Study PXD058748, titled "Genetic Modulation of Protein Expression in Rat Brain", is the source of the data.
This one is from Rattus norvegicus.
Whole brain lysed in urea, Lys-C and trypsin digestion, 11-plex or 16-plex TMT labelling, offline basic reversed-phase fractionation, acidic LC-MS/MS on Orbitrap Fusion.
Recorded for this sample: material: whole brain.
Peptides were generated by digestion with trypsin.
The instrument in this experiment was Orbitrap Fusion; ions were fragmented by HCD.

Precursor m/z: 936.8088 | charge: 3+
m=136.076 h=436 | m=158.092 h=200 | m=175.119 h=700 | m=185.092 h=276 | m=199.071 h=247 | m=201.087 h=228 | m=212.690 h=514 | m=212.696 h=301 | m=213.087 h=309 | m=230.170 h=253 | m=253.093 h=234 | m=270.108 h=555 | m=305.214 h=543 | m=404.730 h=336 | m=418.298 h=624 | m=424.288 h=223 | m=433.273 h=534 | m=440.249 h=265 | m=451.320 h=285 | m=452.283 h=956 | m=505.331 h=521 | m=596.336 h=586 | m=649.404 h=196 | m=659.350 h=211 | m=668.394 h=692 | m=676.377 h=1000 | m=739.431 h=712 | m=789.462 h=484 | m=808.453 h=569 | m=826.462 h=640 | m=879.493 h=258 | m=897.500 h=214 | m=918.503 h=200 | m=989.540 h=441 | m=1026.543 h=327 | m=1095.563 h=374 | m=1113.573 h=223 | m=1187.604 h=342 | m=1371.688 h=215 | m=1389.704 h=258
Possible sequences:
1) (+304.21)-LSYASAESLETM(+15.99)SEAELPLGFSR [90%]
Elemental formula: C116[13C]7H195N27[15N]2O43S; Precursor error: +6.6 ppm; Matched intensity: 62%; Backbone bonds with an ion: 13 of 22; Observed mass: 2807.405 Da; Residues the ladder does not order: L9-E14, P18-S22
Fragment ions: 136.076 [imm(Y)] | 158.092 [y1-NH3] | 175.119 [y1] | 201.087 [internal AE] | 305.214 [cleaved tag] | 418.298 [b1] | 505.331 [b2] | 659.350 [y6-NH3] | 668.394 [b3] | 676.377 [y6] | 739.431 [b4] | 789.462 [y7] | 808.453 [b5-H2O] | 826.462 [b5] | 879.493 [b6-H2O] | 897.500 [b6] | 918.503 [y8] | 989.540 [y9] | 1026.543 [b7] | 1095.563 [b8-H2O] | 1113.573 [b8] | 1187.604 [y11-H2O] | 1389.704 [y13-CH4SO]